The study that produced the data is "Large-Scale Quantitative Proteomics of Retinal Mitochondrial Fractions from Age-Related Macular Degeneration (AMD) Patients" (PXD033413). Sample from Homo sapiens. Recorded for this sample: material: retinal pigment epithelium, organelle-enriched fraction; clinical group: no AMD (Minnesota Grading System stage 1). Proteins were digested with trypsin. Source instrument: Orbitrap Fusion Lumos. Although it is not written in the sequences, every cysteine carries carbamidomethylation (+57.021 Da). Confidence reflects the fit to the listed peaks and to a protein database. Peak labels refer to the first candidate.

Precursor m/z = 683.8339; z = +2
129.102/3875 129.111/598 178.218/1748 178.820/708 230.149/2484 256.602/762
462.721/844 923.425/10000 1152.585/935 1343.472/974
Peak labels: y9 (923.425), int(TK) (230.149), y11 (1152.585)
What it could be:
  VDTKPSATSSSMR (prob. 60%)